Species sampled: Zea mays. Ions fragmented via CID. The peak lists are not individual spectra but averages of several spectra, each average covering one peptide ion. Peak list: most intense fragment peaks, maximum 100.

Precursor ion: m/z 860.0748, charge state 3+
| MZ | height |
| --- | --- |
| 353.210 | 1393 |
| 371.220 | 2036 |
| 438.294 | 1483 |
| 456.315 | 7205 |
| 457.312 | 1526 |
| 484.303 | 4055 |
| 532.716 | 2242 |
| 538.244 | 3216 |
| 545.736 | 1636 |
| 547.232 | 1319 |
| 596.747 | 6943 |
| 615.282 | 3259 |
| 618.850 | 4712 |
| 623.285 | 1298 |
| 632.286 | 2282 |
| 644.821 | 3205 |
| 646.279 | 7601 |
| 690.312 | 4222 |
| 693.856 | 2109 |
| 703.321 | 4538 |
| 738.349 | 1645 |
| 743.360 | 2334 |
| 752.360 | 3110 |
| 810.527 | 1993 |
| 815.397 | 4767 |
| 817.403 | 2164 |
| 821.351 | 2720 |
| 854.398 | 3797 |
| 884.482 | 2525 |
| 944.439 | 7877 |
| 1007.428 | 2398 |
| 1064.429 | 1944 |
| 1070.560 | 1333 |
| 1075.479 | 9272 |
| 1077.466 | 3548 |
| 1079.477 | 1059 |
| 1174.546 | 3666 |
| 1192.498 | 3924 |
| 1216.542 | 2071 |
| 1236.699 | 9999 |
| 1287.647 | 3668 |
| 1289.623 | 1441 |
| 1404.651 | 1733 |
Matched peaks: 532.716 (b10^2) | 538.244 (y9^2) | 596.747 (b12^2) | 615.282 (y5) | 646.279 (b13^2) | 690.312 (b6) | 693.856 (y12^2) | 743.360 (b15-H2O^2) | 752.360 (b15^2) | 815.397 (y7) | 821.351 (b7) | 854.398 (prec-NH3^3) | 944.439 (y8) | 1007.428 (b9) | 1064.429 (b10) | 1075.479 (y9) | 1174.546 (y10) | 1192.498 (b12) | 1216.542 (b23^2) | 1287.647 (y11) | 1404.651 (b14)
Plausible peptides:
* DRDGFVMGEGAGVLVMESLEHAMK, very strong, 99%
Chemical formula: C109H176N30O36S3